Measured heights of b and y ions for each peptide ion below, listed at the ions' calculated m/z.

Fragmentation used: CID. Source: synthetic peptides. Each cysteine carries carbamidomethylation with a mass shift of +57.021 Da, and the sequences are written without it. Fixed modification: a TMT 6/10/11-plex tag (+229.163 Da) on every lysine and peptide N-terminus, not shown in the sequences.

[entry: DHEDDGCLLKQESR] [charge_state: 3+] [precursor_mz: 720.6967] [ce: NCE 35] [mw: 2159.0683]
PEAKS
(262.15 14) y2, (345.20 15) b1, (421.18 2) b5^2,
(438.76 2) y5^2, (449.69 3) b6^2, (482.26 5) b2,
(495.30 2) y6^2, (519.25 3) y4, (529.71 5) b7^2,
(551.84 3) y7^2, (586.25 3) b8^2, (611.30 7) b3,
(631.86 2) y8^2, (642.79 3) b9^2, (660.37 100) y9^2,
(726.33 17) b4, (775.40 12) y11^2, (821.42 8) b10^2,
(839.92 7) y12^2, (841.35 49) b5, (876.51 5) y5,
(885.45 8) b11^2, (898.37 2) b6, (908.45 21) y13^2,
(949.97 47) b12^2, (989.59 2) y6, (993.49 14) b13^2,
(1058.40 6) b7, (1171.49 1) b8, (1284.57 3) b9,
(1319.73 3) y9

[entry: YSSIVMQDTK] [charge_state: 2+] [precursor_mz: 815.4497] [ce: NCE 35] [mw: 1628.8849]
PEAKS
(376.28 11) y1, (393.23 15) b1, (477.32 100) y2,
(480.27 12) b2, (567.30 22) b3, (592.35 13) y3,
(619.34 2) y9^2, (680.38 41) b4, (720.41 21) y4,
(779.45 48) b5, (851.45 43) y5, (910.49 21) b6,
(950.52 41) y6, (1038.55 13) b7, (1063.60 10) y7,
(1150.63 15) y8, (1153.58 85) b8, (1237.67 24) y9,
(1254.62 7) b9

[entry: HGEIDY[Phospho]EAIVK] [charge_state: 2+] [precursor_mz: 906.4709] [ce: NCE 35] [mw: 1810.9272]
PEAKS
(367.23 22) b1, (376.28 100) y1, (424.25 7) b2,
(475.34 52) y2, (512.72 1) b6^2, (516.27 2) y6^2,
(553.29 37) b3, (577.24 11) b7^2, (588.43 22) y3,
(612.76 13) b8^2, (630.33 2) y8^2, (659.47 29) y4,
(666.38 27) b4, (718.84 3) b10^2, (781.40 99) b5,
(788.51 12) y5, (1024.43 7) b6, (1031.54 67) y6,
(1146.56 28) y7, (1153.48 23) b7, (1224.51 27) b8,
(1259.65 36) y8, (1337.60 46) b9, (1388.69 2) y9,
(1436.67 62) b10, (1445.71 42) y10

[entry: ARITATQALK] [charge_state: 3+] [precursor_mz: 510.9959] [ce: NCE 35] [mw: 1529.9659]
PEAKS
(229.16 3) b2^2, (245.18 2) y2^2, (301.21 2) b1,
(336.22 7) b4^2, (344.73 1) y4^2, (371.74 3) b5^2,
(376.28 38) y1, (395.26 2) y5^2, (422.27 8) b6^2,
(430.77 4) y6^2, (457.31 2) b2, (481.30 2) y7^2,
(486.30 45) b7^2, (489.36 100) y2, (521.81 18) b8^2,
(560.40 35) y3, (570.39 2) b3, (578.36 18) b9^2,
(671.44 6) b4, (688.46 85) y4, (742.48 2) b5,
(789.50 3) y5, (843.52 3) b6, (971.58 3) b7,
(1042.62 3) b8, (1155.70 2) b9

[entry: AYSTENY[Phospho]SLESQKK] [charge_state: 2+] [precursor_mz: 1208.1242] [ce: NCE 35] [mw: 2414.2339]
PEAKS
(376.28 13) y1, (464.27 10) b2, (551.30 9) b3,
(639.40 2) y7^2, (652.35 3) b4, (733.53 7) y2,
(760.91 3) y8^2, (781.39 18) b5, (817.93 6) y9^2,
(861.59 16) y3, (882.45 2) y10^2, (895.44 17) b6,
(932.98 13) y11^2, (948.62 49) y4, (976.49 9) y12^2,
(1020.49 9) b13^2, (1058.02 39) y13^2, (1077.67 22) y5,
(1138.47 22) b7, (1190.75 100) y6, (1225.50 9) b8,
(1277.78 23) y7, (1338.58 3) b9, (1467.62 27) b10,
(1520.81 9) y8, (1554.66 3) b11, (1634.86 14) y9,
(1682.71 3) b12, (1864.95 2) y11, (1951.98 3) y12

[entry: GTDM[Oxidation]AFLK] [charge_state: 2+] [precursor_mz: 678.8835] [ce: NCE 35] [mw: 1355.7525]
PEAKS
(376.28 20) y1, (388.24 3) b2, (489.36 12) y2,
(503.27 100) b3, (636.43 9) y3, (650.30 4) b4,
(707.47 7) y4, (721.34 5) b5, (854.50 51) y5,
(868.41 7) b6, (969.53 3) y6, (981.49 13) b7,
(1070.58 3) y7

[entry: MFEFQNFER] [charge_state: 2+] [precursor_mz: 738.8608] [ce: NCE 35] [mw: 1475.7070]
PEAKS
(304.16 2) y2, (361.21 40) b1, (451.23 7) y3,
(508.28 29) b2, (565.27 13) y4, (637.32 100) b3,
(693.33 13) y5, (784.39 32) b4, (840.40 79) y6,
(912.45 44) b5, (969.44 31) y7, (1026.49 41) b6,
(1116.51 84) y8, (1173.56 22) b7, (1302.60 62) b8

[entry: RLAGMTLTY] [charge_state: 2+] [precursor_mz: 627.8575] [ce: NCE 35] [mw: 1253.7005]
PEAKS
(182.08 2) y1, (283.13 13) y2, (379.73 3) b5^2,
(386.27 3) b1, (430.25 21) b6^2, (486.80 47) b7^2,
(499.36 2) b2, (537.32 100) b8^2, (570.39 3) b3,
(758.45 6) b5, (859.50 11) b6, (972.59 25) b7,
(1073.63 5) b8

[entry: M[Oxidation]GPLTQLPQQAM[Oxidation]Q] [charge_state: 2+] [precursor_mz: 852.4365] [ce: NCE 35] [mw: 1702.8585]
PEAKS
(294.11 3) y2, (365.15 2) y3, (377.21 1) b1,
(493.21 2) y4, (644.36 8) b4, (718.32 83) y6,
(745.41 6) b5, (831.40 15) y7, (873.47 18) b6,
(959.46 5) y8, (986.55 100) b7, (1060.51 6) y9,
(1211.67 7) b9, (1327.67 2) y12, (1339.72 8) b10,
(1410.76 10) b11

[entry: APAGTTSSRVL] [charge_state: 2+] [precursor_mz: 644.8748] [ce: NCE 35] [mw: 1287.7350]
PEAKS
(231.17 2) y2, (301.21 39) b1, (398.26 2) b2,
(469.30 5) b3, (474.30 2) y4, (494.77 6) y10^2,
(526.32 3) b4, (529.79 54) b9^2, (561.34 3) y5,
(579.33 19) b10^2, (627.37 11) b5, (662.38 2) y6,
(728.41 7) b6, (763.43 2) y7, (815.45 4) b7,
(820.45 6) y8, (891.49 4) y9, (902.48 3) b8,
(988.54 100) y10

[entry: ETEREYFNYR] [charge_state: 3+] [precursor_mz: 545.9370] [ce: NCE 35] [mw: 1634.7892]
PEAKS
(175.12 12) y1, (338.18 10) y2, (359.21 31) b1,
(373.21 37) b4^2, (381.68 2) y5^2, (437.73 21) b5^2,
(446.20 1) y6^2, (452.23 27) y3, (460.26 16) b2,
(519.26 29) b6^2, (524.25 100) y7^2, (588.78 8) y8^2,
(589.30 51) b3, (592.79 29) b7^2, (599.29 50) y4,
(639.30 48) y9^2, (649.81 94) b8^2, (731.35 78) b9^2,
(745.40 3) b4, (762.36 45) y5, (874.45 4) b5,
(891.40 29) y6, (1298.62 2) b8

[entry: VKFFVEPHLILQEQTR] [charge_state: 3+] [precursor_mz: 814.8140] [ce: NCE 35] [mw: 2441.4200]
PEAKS
(329.24 6) b1, (331.17 1) y5^2, (343.75 4) b2^2,
(404.23 5) y3, (417.29 6) b3^2, (490.82 22) b4^2,
(500.79 2) y8^2, (533.27 18) y4, (540.35 26) b5^2,
(569.32 11) y9^2, (604.88 100) b6^2, (617.85 46) y10^2,
(653.40 15) b7^2, (661.33 21) y5, (682.37 4) y11^2,
(686.50 9) b2, (721.93 92) b8^2, (731.90 4) y12^2,
(774.41 52) y6, (778.47 52) b9^2, (805.44 12) y13^2,
(833.56 3) b3, (835.02 26) b10^2, (878.97 3) y14^2,
(887.49 68) y7, (891.56 14) b11^2, (955.59 8) b12^2,
(980.63 8) b4, (1000.58 47) y8, (1020.11 10) b13^2,
(1057.60 9) y15^2, (1079.70 15) b5, (1084.14 4) b14^2,
(1134.66 12) b15^2, (1137.64 11) y9, (1208.74 66) b6,
(1234.69 41) y10, (1363.73 7) y11, (1442.86 1) b8,
(1462.80 3) y12